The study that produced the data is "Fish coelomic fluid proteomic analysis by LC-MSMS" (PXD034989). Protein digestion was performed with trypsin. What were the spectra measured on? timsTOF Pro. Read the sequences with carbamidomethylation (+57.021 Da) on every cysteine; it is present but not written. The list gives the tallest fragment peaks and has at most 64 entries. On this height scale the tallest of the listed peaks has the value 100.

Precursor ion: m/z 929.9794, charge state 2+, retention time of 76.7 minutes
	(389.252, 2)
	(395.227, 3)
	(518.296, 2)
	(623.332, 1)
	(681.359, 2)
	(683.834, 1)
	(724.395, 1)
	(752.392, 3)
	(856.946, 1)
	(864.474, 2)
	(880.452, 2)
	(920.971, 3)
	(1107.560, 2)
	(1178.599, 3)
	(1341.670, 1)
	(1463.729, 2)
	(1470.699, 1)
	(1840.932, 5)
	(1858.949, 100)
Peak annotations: 1858.949: p, 1178.599: y10, 752.392: b6, 920.971: p-18^2, 395.227: y3, 681.359: b5, 864.474: y7, 389.252: b3, 880.452: b7, 1107.560: y9, 518.296: b4, 1470.699: y12, 1341.670: y11, 623.332: y5, 724.395: a6
Matches:
1. FKLEYAQDLQEVFTK - 0.99
Calculated monoisotopic mass: 1857.9513 Da
Explained intensity: 94%
Backbone bonds with an ion: 8 of 14
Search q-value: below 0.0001
Measured neutral mass: 1857.944 Da
Residues whose order the peaks leave open: F1-L3, L9-Q10, E11-V12, F13-K15